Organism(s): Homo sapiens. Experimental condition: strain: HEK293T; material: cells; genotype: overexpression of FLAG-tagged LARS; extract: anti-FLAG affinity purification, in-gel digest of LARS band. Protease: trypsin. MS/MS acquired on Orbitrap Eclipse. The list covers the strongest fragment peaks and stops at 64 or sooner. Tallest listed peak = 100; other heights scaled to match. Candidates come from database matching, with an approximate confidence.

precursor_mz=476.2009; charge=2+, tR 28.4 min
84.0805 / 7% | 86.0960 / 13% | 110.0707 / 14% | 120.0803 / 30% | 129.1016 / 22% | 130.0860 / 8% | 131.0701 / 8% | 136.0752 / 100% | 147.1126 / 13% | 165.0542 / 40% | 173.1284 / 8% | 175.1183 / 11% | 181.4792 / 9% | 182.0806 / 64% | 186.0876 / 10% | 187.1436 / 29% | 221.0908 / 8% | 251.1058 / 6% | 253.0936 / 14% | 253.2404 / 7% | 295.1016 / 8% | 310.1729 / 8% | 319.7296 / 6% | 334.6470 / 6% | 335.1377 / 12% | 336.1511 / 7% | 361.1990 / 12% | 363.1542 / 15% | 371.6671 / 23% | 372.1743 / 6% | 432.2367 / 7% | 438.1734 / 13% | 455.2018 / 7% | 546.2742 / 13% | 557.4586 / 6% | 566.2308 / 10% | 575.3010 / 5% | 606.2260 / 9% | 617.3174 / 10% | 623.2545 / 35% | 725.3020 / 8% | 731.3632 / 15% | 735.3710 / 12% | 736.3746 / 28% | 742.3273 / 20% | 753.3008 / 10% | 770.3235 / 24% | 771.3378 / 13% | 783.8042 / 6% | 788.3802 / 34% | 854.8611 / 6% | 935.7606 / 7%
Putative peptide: ANDHQGFY (98%)
Mods: none
Formula: C42H54N12O14
Calculated monoisotopic mass: 950.3882 Da
Backbone bonds with an ion: 5 of 7
Cleavage: one end was not made by the enzyme
Stretches of unproven order: A1-N2, D3-H4
Annotated peaks: {"110.0707": "imm(H)", "120.0803": "imm(F)", "136.0752": "imm(Y)", "182.0806": "y1", "186.0876": "b2", "438.1734": "b4", "566.2308": "b5", "606.2260": "b6-NH3", "623.2545": "b6", "742.3273": "a7", "753.3008": "b7-NH3", "770.3235": "b7"}